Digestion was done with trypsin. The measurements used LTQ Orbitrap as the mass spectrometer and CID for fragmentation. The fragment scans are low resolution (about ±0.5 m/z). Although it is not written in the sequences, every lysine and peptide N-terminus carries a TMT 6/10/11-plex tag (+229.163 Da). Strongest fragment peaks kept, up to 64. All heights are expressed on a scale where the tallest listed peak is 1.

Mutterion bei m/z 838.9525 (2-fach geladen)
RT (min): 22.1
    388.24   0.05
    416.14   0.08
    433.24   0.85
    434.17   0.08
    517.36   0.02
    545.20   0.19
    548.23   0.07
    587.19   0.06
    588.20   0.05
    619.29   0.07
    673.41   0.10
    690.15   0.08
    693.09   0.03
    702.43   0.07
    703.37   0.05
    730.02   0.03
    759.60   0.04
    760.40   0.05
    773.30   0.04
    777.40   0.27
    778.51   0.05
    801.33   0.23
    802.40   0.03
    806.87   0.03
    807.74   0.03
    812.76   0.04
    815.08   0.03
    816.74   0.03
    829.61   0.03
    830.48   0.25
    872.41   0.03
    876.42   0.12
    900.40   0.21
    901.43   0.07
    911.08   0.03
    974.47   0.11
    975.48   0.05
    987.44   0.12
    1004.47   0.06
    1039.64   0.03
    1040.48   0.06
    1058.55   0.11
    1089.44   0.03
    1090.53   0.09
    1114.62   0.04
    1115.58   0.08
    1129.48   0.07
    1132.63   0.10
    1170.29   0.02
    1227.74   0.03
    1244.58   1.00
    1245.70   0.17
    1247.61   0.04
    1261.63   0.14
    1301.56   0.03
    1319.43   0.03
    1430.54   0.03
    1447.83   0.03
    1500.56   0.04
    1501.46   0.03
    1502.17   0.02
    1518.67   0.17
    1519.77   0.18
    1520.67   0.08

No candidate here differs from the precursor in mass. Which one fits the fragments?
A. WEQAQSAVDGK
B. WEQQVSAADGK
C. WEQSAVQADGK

Candidate B, WEQQVSAADGK. The number of matched b and y ions is 12 for A, 19 for B and 14 for C.

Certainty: secure
Peak assignments: a1 388.24 | b1 416.14 | y2 433.24 | y2 iso1 434.17 | a2 517.36 | b2 545.20 | y3 548.23 | y4 619.29 | b3 673.41 | y5 690.15 | y6-17 760.40 | a4 773.30 | y6 777.40 | y6 iso1 778.51 | b4 801.33 | b4 iso1 802.40 | a5 872.41 | y7 876.42 | b5 900.40 | b5 iso1 901.43 | b6 987.44 | y8 1004.47 | b7-18 1040.48 | b7 1058.55 | y9-18 1114.62 | y9-17 1115.58 | b8 1129.48 | y9 1132.63 | b9 1244.58 | b9 iso1 1245.70 | y10 1261.63 | b10 1301.56